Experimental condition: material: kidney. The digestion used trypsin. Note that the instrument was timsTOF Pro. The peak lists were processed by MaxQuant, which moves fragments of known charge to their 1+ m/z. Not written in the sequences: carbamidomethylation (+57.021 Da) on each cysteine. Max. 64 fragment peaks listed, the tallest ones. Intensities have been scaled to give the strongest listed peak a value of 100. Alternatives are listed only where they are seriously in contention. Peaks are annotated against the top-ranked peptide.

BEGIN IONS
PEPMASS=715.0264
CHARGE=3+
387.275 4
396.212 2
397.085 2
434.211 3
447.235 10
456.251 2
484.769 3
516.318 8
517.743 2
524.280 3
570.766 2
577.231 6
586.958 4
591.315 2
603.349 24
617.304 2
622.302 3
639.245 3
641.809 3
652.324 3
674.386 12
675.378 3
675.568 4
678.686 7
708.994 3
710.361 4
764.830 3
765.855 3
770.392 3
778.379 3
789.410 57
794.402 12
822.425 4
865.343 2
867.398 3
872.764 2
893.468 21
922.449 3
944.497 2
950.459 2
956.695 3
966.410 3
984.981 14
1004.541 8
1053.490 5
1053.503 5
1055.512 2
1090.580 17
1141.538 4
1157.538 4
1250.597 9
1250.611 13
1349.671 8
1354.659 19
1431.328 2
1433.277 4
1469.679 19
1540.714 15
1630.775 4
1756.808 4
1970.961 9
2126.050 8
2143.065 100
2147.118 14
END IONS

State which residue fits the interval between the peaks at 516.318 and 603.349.
The separation is 87.031, consistent with serine (S) at residue mass 87.032.

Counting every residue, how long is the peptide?
Its length is 19 residues.

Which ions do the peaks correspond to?
387.275 (y3), 447.235 (b9²⁺), 516.318 (y4), 570.766 (b11²⁺), 577.231 (int(CSK[+86.0368]D)), 603.349 (y5), 617.304 (y10-NH3²⁺), 622.302 (b6), 674.386 (y6), 789.410 (y7), 794.402 (b8), 893.468 (b9), 984.981 (b18²⁺), 1053.490 (b10), 1090.580 (y9), 1250.611 (y10), 1349.671 (y11), 1354.659 (b12), 1469.679 (b13), 1540.714 (b14), 1756.808 (b16), 2143.065 (p)

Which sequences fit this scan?
AWGAHVTAVCSK[+86.0368]DASELVR (confidence 0.90)

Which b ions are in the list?
b6, b8, b9, b10, b11, b12, b13, b14, b16 and b18.

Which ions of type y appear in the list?
y3, y4, y5, y6, y7, y9, y10 and y11.

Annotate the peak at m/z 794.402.
m/z 794.402 corresponds to b8, i.e. the first 8 residues (AWGAHVTA), charge 1+.